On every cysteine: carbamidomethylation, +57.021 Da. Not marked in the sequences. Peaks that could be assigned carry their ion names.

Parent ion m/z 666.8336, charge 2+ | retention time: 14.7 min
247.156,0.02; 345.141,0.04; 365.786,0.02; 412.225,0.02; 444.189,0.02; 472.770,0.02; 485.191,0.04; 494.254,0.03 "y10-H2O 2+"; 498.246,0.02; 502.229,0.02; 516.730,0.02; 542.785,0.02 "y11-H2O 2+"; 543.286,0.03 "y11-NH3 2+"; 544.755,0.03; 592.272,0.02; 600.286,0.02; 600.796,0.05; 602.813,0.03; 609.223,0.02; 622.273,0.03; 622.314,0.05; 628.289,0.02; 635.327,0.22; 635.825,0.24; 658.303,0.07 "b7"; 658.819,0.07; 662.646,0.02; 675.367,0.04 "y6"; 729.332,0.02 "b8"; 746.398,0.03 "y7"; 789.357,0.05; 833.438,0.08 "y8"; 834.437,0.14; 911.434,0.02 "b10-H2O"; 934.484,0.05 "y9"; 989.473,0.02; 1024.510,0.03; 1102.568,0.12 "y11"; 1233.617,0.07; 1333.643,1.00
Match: ETPATSAATVEQK (prob. 99%)
Formula: C55H93N15O23
Calculated mass: 1331.6569 Da
Mass error: -3.2 ppm
Matched intensity: 17%
From protein: Family with sequence similarity 234 member B (FAM234B, F1N5E1)
Protein positions: 480-492
Protein's organism: Bos taurus
Observed mass: 1331.653 Da
Residues whose order the peaks leave open: E1-T2, P3-A4, T9-K13

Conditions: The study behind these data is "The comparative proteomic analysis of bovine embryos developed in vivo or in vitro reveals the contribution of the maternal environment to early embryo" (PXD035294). The material is from Bos taurus. Sample details: material: pool of 4 embryos; time: blastocyst. Digestion enzyme: trypsin. Measured on timsTOF.